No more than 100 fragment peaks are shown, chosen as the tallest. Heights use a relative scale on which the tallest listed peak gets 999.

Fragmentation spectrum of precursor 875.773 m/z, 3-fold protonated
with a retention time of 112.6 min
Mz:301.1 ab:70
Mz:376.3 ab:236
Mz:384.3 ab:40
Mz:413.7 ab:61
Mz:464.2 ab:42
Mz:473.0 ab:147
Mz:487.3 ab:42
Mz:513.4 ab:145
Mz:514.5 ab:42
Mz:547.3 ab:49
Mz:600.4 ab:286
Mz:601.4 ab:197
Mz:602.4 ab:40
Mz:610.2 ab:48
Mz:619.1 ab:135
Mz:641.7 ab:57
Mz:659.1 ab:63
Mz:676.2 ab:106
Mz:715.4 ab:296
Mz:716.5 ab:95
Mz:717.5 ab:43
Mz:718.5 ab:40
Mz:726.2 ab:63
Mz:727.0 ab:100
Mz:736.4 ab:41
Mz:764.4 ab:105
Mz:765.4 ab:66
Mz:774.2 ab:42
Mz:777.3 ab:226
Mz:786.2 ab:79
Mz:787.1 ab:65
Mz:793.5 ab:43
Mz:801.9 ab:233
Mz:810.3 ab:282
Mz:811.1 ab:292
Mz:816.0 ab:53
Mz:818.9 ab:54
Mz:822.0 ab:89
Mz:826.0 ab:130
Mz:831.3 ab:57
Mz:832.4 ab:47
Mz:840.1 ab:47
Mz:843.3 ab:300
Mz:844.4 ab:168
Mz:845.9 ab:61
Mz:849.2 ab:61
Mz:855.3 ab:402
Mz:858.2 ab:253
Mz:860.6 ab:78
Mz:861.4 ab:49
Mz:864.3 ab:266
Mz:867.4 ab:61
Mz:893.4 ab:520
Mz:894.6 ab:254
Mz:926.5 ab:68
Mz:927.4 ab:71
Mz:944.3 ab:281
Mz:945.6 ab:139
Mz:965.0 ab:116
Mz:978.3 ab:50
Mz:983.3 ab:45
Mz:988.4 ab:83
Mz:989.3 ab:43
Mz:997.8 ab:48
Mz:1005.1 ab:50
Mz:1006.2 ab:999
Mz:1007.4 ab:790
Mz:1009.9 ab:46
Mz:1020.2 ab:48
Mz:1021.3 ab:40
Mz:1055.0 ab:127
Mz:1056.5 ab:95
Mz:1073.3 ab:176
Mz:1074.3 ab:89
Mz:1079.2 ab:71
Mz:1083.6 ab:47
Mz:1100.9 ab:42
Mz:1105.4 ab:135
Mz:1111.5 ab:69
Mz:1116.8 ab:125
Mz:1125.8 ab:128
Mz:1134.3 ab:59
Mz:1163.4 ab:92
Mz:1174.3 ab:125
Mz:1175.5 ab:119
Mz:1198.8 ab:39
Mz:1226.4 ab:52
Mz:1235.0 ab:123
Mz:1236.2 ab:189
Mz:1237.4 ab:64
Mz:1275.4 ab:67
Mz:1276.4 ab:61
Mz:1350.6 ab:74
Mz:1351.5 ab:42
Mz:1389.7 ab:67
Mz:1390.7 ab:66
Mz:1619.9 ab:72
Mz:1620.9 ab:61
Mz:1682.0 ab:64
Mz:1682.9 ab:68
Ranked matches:
#1 (tmt)-AWNYELPATNYETQDSHK(tmt), 99%
Elemental formula: C112[13C]8H175N27[15N]2O37; Calculated monoisotopic mass: 2624.2913 Da; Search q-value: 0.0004; Protein: Prominin-1 (PROM1, O43490); Residues whose order the peaks leave open: N3-Y4, P7-A8
Explained peaks: 376.3 [y1]; 513.4 [y2]; 600.4 [y3]; 715.4 [y4]; 843.3 [y5]; 944.3 [y6]; 473.0 [y6^2]; 1073.3 [y7]; 619.1 [y8^2]; 1350.6 [y9]; 726.2 [y10^2]; 1619.9 [y12]; 810.3 [y12^2]; 1163.4 [y17^2]; 487.3 [b2]; 764.4 [b4]; 893.4 [b5]; 1006.2 [b6]; 1174.3 [b8]; 1275.4 [b9]; 1389.7 [b10]; 777.3 [b11^2]; 1125.8 [b17^2]; 927.4 [y6-17]; 1056.5 [y7-17]; 988.4 [b6-18]; 514.5 [y2 isotope]; 716.5 [y4 isotope]; 765.4 [b4 isotope]; 844.4 [y5 isotope]; 989.3 [b6-18 isotope]; 1074.3 [y7 isotope]; 1276.4 [b9 isotope]; 1351.5 [y9 isotope]; 1390.7 [b10 isotope]; 1620.9 [y12 isotope]

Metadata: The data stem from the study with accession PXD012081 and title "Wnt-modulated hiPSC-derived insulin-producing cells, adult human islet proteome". The analysed material came from Homo sapiens. Sample details: run type: fraction series; material: hiPSC-derived pancreatic endocrine cells and adult pancreatic islets (mixed in TMT pool); extract: basic pH reversed-phase peptide fraction. Digestion of the proteins employed trypsin. MS instrument: Orbitrap Fusion | fragmentation: CID. The fragment scans are low resolution (about ±0.5 m/z).